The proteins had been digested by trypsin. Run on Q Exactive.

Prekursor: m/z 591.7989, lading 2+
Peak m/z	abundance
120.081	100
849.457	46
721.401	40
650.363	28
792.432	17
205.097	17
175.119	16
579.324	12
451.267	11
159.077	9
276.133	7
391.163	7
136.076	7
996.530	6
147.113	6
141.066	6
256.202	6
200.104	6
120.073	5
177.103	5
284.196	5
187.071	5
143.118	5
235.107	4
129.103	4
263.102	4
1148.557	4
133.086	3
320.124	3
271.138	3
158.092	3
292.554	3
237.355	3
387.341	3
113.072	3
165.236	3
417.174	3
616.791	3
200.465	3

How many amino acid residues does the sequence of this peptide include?
It contains 11 residues.

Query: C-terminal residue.
R (arginine).

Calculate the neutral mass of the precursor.
By the relation M = (m/z − 1.00728) × 2, M is 1181.583 Da.

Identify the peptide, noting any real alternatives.
ADFGAAAQYLR, 99%

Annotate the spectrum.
{"120.081": "imm(F)", "136.076": "imm(Y)", "158.092": "y(1)-NH3", "159.077": "a(2)", "175.119": "y(1)", "177.103": "FG-CO internal", "187.071": "b(2)", "200.104": "AQ internal", "205.097": "FG internal", "235.107": "DF-CO internal", "263.102": "DF internal", "271.138": "AAQ internal", "276.133": "FGA internal", "320.124": "DFG internal", "391.163": "b(4)", "451.267": "y(3)", "579.324": "y(4)", "650.363": "y(5)", "721.401": "y(6)", "792.432": "y(7)", "849.457": "y(8)", "996.530": "y(9)"}

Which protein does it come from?
Myosin-6 (Myh6, Q02566), residues 7 to 17.

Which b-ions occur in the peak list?
b2 and b4.

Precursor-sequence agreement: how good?
The m/z calculates to 591.7987, so the error is +0.3 ppm.